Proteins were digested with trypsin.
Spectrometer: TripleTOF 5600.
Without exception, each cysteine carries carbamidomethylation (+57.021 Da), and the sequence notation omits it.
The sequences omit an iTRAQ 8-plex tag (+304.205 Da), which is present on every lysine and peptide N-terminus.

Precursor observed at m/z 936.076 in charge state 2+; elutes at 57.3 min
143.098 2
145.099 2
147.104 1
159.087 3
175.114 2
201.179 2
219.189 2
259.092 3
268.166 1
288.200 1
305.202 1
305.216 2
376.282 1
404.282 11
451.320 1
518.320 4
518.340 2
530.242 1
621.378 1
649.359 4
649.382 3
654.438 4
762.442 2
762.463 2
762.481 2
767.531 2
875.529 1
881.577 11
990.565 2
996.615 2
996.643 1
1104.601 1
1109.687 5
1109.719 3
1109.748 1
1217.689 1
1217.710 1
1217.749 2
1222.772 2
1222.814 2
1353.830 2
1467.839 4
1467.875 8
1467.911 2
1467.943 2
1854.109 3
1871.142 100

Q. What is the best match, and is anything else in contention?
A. VNMILDNLPVAVLR (very high)

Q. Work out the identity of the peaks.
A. 288.200 (y2); 654.438 (y6); 1109.687 (y10); 1222.772 (y11); 1467.839 (y13); 404.282 (b1); 518.320 (b2); 649.359 (b3); 762.442 (b4); 875.529 (b5); 990.565 (b6); 1104.601 (b7); 1217.689 (b8); 376.282 (a1); 621.378 (a3); 268.166 (int. PVA); 305.216 (whole tag)

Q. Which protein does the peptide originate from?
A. Transmembrane 9 superfamily member (Ahy_B09g095194, A0A444XD67), residues 213 to 226 (not unique: other genes encoding it, 2).

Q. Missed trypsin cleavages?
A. The peptide contains none.

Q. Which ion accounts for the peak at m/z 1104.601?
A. m/z 1104.601, ion b7, the first 7 residues (VNMILDN), charge 1+.

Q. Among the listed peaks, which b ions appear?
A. b1, b2, b3, b4, b5, b6, b7 and b8.